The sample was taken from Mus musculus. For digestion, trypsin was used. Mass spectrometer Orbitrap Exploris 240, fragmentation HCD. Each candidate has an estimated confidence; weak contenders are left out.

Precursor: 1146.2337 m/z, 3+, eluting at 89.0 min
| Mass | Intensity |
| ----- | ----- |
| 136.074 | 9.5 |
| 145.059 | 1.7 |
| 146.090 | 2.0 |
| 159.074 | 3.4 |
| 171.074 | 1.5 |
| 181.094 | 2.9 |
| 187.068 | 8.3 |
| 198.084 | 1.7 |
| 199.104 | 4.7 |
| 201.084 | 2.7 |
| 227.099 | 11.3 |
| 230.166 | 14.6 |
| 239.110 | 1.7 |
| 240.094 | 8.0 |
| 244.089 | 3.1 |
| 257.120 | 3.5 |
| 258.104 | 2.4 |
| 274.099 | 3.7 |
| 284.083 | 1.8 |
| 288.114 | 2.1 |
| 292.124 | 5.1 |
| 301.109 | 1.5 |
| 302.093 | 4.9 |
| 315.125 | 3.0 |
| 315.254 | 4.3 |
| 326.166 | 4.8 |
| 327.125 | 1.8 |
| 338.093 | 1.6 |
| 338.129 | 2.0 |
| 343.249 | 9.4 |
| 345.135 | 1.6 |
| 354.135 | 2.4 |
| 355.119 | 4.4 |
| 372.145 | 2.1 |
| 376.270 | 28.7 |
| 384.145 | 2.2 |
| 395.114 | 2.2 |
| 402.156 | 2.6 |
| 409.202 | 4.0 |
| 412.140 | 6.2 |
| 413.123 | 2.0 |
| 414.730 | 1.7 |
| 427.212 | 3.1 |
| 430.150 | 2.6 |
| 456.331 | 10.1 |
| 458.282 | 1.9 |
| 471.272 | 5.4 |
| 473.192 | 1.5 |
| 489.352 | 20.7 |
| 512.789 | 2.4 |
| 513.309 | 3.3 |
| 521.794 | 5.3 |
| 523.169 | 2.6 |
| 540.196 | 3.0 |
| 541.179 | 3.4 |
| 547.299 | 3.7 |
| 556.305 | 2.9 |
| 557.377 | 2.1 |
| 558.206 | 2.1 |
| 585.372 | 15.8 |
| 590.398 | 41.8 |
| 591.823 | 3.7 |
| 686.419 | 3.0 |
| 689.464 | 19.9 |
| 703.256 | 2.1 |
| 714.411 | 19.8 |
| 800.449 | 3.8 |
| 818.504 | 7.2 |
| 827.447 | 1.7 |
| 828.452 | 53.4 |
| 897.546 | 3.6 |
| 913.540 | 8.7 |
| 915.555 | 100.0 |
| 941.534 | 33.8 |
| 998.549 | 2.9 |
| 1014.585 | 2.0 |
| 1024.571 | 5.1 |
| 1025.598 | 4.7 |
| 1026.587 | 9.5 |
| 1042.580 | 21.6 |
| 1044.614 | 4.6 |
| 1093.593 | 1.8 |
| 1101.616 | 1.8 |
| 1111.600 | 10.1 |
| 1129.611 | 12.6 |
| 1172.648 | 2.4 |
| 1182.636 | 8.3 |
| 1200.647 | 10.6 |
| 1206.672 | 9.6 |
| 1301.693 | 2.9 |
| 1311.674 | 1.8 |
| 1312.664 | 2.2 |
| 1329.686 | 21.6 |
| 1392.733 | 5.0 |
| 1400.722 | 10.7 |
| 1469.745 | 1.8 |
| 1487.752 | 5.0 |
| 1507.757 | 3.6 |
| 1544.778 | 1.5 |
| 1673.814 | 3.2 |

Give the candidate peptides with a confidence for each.
1. [+229.1629]-ILEENITSAEASGEQQDGEYQPEVTLK[+229.1629] (confidence 99%)

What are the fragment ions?
y6 915.555
b5 828.452
y3 590.398
b6 941.534
y1 376.270
b10 1329.686
b7 1042.580
y2 489.352
y4 689.464
b4 714.411
b3 585.372
whole tag 230.166
b8 1129.611
internal PE 227.099
b11 1400.722
b9 1200.647
b8-H2O 1111.600
b2 456.331
y8 1206.672
Y immonium 136.074
y7-NH3 1026.587
b1 343.249
a6 913.540
b9-H2O 1182.636
internal GE 187.068
internal EQ-H2O 240.094
y5 818.504
b7-H2O 1024.571
internal YQ 292.124
y10 1392.733
b12 1487.752
internal DGE 302.093
internal PEV 326.166
internal PE-CO 199.104
y7-H2O 1025.598
a1 315.254
internal SGE 274.099
y6-H2O 897.546
y11 1507.757
internal QQ 257.120
internal SA 159.074
y7-H2O++ 513.309
b14 1673.814
internal PEVT 427.212
internal EN 244.089
internal GEQ 315.125
a4 686.419
a10 1301.693
internal AE 201.084
internal SGEQ 402.156
internal QDGE 430.150
a9 1172.648
internal EQ 258.104
b10-NH3 1312.664
internal QQD 372.145
internal SAE 288.114
a3 557.377
a7 1014.585
y6++ 458.282
b12-H2O 1469.745
internal DGE-H2O 284.083
a8 1101.616
b10-H2O 1311.674
internal SG 145.059
internal EASG 345.135
internal QDG 301.109
b13 1544.778

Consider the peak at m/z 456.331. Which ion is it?
That peak, m/z 456.331, is b2: the first 2 residues (IL), charge 1+.